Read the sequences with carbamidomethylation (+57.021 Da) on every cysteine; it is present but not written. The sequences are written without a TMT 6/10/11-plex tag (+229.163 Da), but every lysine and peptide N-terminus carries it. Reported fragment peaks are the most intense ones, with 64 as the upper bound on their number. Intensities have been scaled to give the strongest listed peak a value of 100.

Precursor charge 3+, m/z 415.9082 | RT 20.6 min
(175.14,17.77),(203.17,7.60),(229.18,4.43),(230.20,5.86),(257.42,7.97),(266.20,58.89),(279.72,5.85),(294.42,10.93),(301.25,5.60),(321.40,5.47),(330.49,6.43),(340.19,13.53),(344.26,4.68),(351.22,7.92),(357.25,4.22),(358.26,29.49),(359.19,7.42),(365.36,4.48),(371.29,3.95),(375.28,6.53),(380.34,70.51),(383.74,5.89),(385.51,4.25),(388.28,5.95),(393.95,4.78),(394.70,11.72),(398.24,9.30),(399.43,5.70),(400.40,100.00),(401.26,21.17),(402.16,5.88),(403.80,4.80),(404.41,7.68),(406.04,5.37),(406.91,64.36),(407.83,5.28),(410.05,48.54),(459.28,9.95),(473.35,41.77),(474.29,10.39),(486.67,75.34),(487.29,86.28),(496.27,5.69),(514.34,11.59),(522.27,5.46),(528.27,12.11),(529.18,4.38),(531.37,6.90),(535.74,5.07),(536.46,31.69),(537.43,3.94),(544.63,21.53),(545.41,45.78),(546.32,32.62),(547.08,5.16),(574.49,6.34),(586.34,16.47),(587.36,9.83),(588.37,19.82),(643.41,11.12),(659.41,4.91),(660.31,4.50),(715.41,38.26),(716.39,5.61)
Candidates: {"TLSAGGAAVGGR": 0.80, "QEVEISRR": 0.10}
Different peptides fit this precursor.
Observed mass: 1244.703 Da
Matched peaks (first sequence): 175.14 is y1 | 388.28 is y4 | 459.28 is y5 | 294.42 is y7²⁺ | 715.41 is y9 | 358.26 is y9²⁺ | 531.37 is b3 | 659.41 is b5 | 394.70 is b7²⁺ | 536.46 is b11²⁺ | 410.05 is parent-H2O³⁺

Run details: Species: Homo sapiens. Experimental condition: fraction: 5. The proteins had been digested by trypsin. Run on Orbitrap Fusion Lumos, fragmented with CID. Fragment masses are of low resolution, good to about 0.5 m/z.